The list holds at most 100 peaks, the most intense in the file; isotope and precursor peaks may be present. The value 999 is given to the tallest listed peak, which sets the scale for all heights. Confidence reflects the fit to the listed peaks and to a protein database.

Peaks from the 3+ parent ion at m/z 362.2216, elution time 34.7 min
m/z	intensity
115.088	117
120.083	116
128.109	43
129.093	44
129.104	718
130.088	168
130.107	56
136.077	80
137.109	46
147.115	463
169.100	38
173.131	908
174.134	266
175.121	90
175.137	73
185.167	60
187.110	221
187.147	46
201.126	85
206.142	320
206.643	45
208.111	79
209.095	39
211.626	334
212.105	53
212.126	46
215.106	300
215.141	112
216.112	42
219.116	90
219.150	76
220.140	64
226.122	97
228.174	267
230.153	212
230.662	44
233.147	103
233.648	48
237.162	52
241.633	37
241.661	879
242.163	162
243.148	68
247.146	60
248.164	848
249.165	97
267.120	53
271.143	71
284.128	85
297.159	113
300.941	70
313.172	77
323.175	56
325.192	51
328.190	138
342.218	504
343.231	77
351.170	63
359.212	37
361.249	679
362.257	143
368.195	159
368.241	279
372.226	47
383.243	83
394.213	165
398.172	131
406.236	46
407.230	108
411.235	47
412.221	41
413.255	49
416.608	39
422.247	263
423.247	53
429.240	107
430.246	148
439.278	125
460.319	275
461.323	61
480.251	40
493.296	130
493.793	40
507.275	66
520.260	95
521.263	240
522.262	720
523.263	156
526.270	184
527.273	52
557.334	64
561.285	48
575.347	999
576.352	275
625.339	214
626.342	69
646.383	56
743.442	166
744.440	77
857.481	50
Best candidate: VKNPADVLTK 99%
Calculated monoisotopic mass: 1083.6288 Da; Matched intensity: 45%; Bonds covered: 8 of 9; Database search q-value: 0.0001; Protein: 30S ribosomal protein S1 (rpsA, A0AB35G0T7); Species: Leuconostoc gelidum; Precursor neutral mass: 1083.643 Da
Identified fragments:
y1: 147.115
y2: 248.164
y4: 460.319
y4++: 230.662
y5: 575.347
y6: 646.383
y7: 743.442
y7++: 372.226
y8: 857.481
y8++: 429.240
y9++: 493.296
b2: 228.174
b3: 342.218
b4: 439.278
b4++: 220.140
b6: 625.339
b6++: 313.172
y1-H2O: 129.104
y1-NH3: 130.088
y2-H2O: 230.153
y5-H2O: 557.334
b3-NH3: 325.192
b4-NH3: 422.247
b4-NH3++: 211.626
b5-NH3++: 247.146
internal-PAD: 284.128
internal-DVL: 328.190
internal-NPAD: 398.172
y1-H2O isotope: 130.107
b4-NH3++ isotope: 212.126
y2 isotope: 249.165
b4-NH3 isotope: 423.247
y4 isotope: 461.323
y9++ isotope: 493.793
y5 isotope: 576.352
b6 isotope: 626.342
y7 isotope: 744.440

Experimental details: Recorded for this sample: material: bacterial cells; medium: meat simulation medium; time: exponential growth phase. The digestion used trypsin. The measurements used Q Exactive HF-X as the mass spectrometer and HCD for fragmentation.